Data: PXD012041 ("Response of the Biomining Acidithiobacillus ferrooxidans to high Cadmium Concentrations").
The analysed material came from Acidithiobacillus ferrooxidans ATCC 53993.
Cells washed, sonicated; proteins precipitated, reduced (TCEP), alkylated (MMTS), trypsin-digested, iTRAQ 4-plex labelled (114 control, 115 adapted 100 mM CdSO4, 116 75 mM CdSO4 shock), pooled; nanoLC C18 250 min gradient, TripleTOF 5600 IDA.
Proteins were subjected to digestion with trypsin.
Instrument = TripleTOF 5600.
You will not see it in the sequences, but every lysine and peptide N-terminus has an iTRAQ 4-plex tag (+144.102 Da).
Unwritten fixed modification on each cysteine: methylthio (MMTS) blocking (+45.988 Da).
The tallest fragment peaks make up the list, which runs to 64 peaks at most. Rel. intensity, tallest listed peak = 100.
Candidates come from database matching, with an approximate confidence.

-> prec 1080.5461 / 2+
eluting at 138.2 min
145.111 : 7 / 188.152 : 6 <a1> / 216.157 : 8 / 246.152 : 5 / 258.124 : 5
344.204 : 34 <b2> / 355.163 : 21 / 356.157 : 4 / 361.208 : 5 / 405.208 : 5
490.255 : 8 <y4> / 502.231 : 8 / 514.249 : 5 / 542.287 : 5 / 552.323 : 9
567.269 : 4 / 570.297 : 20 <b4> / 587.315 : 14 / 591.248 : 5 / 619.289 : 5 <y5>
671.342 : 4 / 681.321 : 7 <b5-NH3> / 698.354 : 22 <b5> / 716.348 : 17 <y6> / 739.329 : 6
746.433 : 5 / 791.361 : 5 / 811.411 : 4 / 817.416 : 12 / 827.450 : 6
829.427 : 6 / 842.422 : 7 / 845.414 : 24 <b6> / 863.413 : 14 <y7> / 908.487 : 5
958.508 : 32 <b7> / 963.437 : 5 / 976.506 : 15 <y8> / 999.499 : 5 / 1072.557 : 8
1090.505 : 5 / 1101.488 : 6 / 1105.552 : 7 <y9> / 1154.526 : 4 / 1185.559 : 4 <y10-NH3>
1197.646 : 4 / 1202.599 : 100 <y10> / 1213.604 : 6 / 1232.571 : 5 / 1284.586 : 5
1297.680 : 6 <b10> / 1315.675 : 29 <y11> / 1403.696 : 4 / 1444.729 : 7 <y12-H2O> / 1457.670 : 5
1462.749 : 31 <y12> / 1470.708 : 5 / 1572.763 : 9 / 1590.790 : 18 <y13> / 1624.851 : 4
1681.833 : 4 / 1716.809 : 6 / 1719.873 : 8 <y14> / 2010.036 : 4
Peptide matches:
- AQPEQFLPEIFPEESVR (confidence 0.99)
Modifications: only the fixed ones
Elemental formula: C96[13C]3H150N23[15N]O30
Calculated monoisotopic mass: 2159.1021 Da
Precursor error: -11.3 ppm
Matched intensity: 61%
Cleavages seen: 12 of 16
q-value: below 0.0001
Species: Acidithiobacillus ferrooxidans
Order not shown by the fragments: A1-Q2, E14-R17